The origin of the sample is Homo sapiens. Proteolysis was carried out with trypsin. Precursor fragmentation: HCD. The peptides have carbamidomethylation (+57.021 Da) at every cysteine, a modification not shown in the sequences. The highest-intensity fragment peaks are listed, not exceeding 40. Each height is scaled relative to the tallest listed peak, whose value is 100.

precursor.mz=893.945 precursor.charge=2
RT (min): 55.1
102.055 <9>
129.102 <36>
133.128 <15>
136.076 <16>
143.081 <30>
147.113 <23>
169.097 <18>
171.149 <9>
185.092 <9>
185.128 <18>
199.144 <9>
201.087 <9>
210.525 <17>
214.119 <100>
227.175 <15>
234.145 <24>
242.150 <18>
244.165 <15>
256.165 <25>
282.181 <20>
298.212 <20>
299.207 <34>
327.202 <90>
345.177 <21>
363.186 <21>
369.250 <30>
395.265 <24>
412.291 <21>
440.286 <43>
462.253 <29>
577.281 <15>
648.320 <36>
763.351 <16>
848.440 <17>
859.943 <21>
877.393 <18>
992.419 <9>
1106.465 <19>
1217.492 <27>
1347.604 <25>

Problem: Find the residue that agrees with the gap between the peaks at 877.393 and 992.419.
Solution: gap=115.026; residue=aspartate (D); residue mass=115.027

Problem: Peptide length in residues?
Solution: Its length is 17 residues.

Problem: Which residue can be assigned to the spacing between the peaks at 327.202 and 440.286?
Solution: Here the gap is 113.084, a match for leucine or isoleucine (L/I) with its residue mass of 113.084.

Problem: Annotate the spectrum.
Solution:
mz,ion
147.113,y1+ +K
234.145,y2+ +S
363.186,y3+ +E
462.253,y4+ +V
577.281,y5+ +D
648.320,y6+ +A
763.351,y7+ +N[+0.9840]
877.393,y8+ +N
992.419,y9+ +D
1106.465,y10+ +N
1347.604,y12+ +LQ
143.081,b2+ +AA
214.119,b3+ +A
327.202,b4+ +L
440.286,b5+ +L
129.102,y1-H2O+
345.177,y3-H2O+
1217.492,y11-NH3+
299.207,a4+
412.291,a5+
185.128,AL internal
227.175,LL internal
242.150,LQ internal
256.165,AAL internal
298.212,ALL internal
369.250,AALL internal
102.055,imm(E)

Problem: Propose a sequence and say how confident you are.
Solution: AAALLLQNDNN[+0.9840]ADVESK
Confidence in the match: 95%
Competing matches: none

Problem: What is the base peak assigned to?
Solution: Assignment for m/z 214.119: b3+, i.e. the first 3 residues (AAA), charge 1+.

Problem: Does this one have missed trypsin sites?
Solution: No.

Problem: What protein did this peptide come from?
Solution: Ankyrin-3 (ANK3, Q12955), residues 217 to 233.

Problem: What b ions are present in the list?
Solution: b2, b3, b4 and b5.